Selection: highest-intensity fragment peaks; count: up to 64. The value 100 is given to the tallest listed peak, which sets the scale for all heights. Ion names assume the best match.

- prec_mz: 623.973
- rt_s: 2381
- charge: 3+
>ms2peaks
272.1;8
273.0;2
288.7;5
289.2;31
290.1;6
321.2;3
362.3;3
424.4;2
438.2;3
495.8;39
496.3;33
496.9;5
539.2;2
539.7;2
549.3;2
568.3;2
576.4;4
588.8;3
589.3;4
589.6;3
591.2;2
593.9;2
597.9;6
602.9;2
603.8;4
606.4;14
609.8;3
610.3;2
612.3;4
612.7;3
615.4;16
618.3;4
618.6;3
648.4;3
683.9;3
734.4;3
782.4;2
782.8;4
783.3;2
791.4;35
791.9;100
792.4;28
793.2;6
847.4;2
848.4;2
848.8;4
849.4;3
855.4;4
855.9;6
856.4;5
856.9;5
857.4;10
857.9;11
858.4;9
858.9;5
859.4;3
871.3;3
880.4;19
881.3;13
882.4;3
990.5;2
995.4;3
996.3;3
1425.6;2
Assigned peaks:
289.2: y2 +NR
880.4: y8
995.4: y9 +D
438.2: b5^2+
990.5: b6 +D
495.8: b6^2+
791.9: b12^2+
848.4: b13^2+ +N
272.1: y2-NH3
857.4: b5-H2O
881.3: y8 iso1
Ranked matches:
1. [+304.2071]-RDSLVDSGC[+57.0215]ATDNR, confident, 99%
Modifications: a TMTpro tag on the N-terminus and carbamidomethylation on C9
Chemical formula: C67[13C]7H125N23[15N]2O29S
Protein match: Choice-of-anchor A family protein (KY5_0764, A0A291Q2F1)
Location: 754-767
Species: Streptomyces formicae
Precursor neutral mass: 1868.897 Da

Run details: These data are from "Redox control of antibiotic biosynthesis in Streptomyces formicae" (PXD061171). Species: Streptomyces formicae. The digestion used trypsin. The instrument was Orbitrap Eclipse, and the fragmentation method was CID. The fragment scans are low resolution (about ±0.5 m/z).